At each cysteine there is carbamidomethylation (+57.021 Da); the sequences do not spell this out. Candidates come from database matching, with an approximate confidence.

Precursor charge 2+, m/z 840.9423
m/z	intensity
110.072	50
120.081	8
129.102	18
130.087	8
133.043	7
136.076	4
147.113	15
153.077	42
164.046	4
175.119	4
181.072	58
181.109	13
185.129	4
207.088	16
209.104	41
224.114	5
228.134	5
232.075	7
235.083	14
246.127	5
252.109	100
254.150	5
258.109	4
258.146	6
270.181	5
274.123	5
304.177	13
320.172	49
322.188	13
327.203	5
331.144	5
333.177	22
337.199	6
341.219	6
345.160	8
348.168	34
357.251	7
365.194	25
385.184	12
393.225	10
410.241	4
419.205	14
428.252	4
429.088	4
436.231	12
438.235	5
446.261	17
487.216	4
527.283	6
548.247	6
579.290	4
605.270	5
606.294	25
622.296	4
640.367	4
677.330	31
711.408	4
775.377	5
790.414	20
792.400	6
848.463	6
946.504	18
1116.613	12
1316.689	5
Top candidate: (+43.01)-HALAEGLGVIACIGEK, secure, 99%
Chemical formula: C72H121N21O23S; Calculated monoisotopic mass: 1679.8665 Da; Intensity explained: 65%; Cleavages seen: 14 of 15; Organism: Homo sapiens
Interpreted peaks: 147.11 [y1] | 333.18 [y3] | 446.26 [y4] | 606.29 [y5] | 677.33 [y6] | 790.41 [y7] | 946.50 [y9] | 1116.61 [y11] | 1316.69 [y13] | 181.07 [b1] | 252.11 [b2] | 365.19 [b3] | 436.23 [b4] | 622.30 [b6] | 792.40 [b8] | 129.10 [y1-H2O] | 130.09 [y1-NH3] | 258.15 [y2-H2O] | 428.25 [y4-H2O] | 153.08 [a1] | 224.11 [a2] | 337.20 [a3] | 185.13 [internal AL] | 228.13 [internal GLG] | 232.08 [internal AC] | 246.13 [internal CI-CO] | 258.11 [internal AEG] | 270.18 [internal LGV] | 274.12 [internal CI] | 327.20 [internal GLGV] | 331.14 [internal CIG] | 341.22 [internal GVIA] | 345.16 [internal IAC] | 110.07 [Imm-H] | 133.04 [Imm-C(cam)]

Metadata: Origin (species): Homo sapiens. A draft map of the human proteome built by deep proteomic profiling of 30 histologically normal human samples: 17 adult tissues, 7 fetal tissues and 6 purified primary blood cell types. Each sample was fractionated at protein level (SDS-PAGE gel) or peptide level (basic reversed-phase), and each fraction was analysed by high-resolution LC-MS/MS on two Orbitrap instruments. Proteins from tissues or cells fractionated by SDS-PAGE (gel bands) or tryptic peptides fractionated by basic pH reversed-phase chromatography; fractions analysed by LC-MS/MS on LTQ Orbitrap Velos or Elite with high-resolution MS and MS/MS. The sample: clinical group: histologically normal; time: adult; material: CD4+ T cells; extract: basic reversed-phase peptide fractionation; method: basic reversed-phase fractionation, LTQ Orbitrap Velos; fraction: 16. MS2 fragmentation method: HCD.